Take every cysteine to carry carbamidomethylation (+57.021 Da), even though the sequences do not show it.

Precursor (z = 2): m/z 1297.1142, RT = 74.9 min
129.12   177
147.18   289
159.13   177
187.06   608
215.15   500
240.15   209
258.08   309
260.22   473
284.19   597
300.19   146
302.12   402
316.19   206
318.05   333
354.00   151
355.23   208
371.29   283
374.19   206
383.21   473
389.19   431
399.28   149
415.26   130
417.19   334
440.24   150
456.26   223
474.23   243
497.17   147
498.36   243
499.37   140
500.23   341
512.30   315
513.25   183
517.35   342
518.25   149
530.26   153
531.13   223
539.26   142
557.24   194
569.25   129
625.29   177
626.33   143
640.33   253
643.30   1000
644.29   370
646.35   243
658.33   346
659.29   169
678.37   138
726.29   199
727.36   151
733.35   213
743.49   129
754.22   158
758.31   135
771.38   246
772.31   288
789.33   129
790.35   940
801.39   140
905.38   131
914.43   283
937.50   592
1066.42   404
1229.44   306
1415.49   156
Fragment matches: 129.12 y1-18; 147.18 y1; 159.13 imm(W); 187.06 a2; 215.15 b2; 260.22 y2; 284.19 b3-18; 302.12 b3; 371.29 y3-18; 383.21 b4-18; 389.19 y3; 500.23 y4-17; 512.30 b5-18; 517.35 y4; 518.25 y4 iso1; 530.26 b5; 640.33 b6-18; 646.35 y5; 658.33 b6; 659.29 b6 iso1; 733.35 y6; 772.31 b7 or y12(2+); 790.35 y7; 937.50 y8; 1066.42 y9; 1229.44 y10; 1415.49 y11
Peptide: TLSVEQNYDKWYEFGSEQEIK (0.99)
Molecular formula: C117H169N27O40 | Monoisotopic mass: 2592.2020 Da | Mass error: +4.6 ppm | Bonds covered: 15 of 20 | Precursor neutral mass: 2592.214 Da | Order taken from the database: T1-L2, V4-E5, N7-K10

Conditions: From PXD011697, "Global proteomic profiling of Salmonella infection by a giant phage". Sample: Salmonella phage SPN3US. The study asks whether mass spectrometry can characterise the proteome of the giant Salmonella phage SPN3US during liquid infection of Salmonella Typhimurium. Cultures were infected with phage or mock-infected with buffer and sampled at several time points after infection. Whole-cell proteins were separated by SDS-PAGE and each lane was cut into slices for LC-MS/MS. Recorded for this sample: material: cells; medium: M9CA medium with glucose. Enzyme used for proteolysis: trypsin. The mass spectrometer used for acquisition was Orbitrap Fusion Lumos. Low-resolution MS/MS; allow 0.5 m/z on fragment masses.